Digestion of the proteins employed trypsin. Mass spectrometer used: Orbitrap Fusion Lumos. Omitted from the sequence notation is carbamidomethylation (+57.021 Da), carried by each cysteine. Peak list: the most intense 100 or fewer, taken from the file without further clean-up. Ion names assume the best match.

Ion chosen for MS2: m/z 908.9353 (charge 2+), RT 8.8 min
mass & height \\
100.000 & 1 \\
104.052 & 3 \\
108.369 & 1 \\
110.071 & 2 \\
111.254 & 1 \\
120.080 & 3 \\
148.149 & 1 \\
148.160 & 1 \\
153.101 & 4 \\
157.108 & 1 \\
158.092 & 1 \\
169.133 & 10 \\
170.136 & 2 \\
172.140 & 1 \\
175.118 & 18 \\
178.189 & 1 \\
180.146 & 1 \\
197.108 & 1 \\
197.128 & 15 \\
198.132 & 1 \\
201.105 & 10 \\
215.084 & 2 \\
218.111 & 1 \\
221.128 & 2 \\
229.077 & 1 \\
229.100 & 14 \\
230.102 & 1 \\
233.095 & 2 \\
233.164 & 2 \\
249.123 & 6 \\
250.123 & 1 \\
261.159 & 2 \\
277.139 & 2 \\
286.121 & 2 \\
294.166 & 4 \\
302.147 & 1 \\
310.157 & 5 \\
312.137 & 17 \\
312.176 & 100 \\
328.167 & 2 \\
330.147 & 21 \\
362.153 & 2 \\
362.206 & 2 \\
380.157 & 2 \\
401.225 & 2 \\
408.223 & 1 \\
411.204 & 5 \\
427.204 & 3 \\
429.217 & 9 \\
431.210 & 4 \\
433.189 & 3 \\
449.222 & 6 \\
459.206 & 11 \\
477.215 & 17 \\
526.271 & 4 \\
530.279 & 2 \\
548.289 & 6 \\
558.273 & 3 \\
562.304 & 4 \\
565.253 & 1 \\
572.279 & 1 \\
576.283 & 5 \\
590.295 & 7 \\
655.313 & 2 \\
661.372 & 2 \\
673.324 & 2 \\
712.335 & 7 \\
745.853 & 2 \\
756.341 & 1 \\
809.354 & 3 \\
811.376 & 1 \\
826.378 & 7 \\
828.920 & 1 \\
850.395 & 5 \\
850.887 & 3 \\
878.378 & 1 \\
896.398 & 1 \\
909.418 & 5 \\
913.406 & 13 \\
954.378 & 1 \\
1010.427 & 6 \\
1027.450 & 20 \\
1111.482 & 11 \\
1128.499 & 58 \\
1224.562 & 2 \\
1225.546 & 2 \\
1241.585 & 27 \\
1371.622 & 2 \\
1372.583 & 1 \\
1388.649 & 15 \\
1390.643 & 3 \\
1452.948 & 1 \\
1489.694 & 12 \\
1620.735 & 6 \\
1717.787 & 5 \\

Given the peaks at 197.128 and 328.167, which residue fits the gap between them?
The gap equals 131.039 and corresponds to methionine (M), which has a residue mass of 131.040.

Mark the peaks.
y1 +R 175.118
y2 +H 312.176
y3 +D 427.204
y4 +V 526.271
y5 +E 655.313
y6 +G 712.335
y7 +N 826.378
y8 +S 913.406
y9 +N 1027.450
y10 +T 1128.499
y11 +I 1241.585
y12 +F 1388.649
y13 +T 1489.694
y14 +M 1620.735
y15 +P 1717.787
b2 +VP 197.128
b3 +M 328.167
b4 +T 429.217
b5 +F 576.283
y1-H2O 157.108
y1-NH3 158.092
y2-H2O 294.166
y7-NH3 809.354
y9-NH3 1010.427
y10-NH3 1111.482
y11-NH3 1224.562
y12-NH3 1371.622
y15-H2O^2 850.395
b3-H2O 310.157
b4-H2O 411.204
b5-H2O 558.273
a2 169.133
a5 548.289
int(PM-CO) 201.105
int(MT-H2O) 215.084
int(TF-CO) 221.128
int(PM) 229.100
int(MT) 233.095
int(FI-CO) 233.164
int(TF) 249.123
int(FI) 261.159
int(PMT-H2O) 312.137
int(PMT) 330.147
int(TFI) 362.206
int(PMTF) 477.215
int(PMTFI) 590.295
imm M 104.052
imm H 110.071
imm F 120.080
a2 13C 170.136
b2 13C 198.132
int(PM) 13C 230.102

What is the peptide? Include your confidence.
VPMTFITNSNGEVDHR (0.99)

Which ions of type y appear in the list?
y1, y2, y3, y4, y5, y6, y7, y8, y9, y10, y11, y12, y13, y14 and y15.

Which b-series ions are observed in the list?
b2, b3, b4 and b5.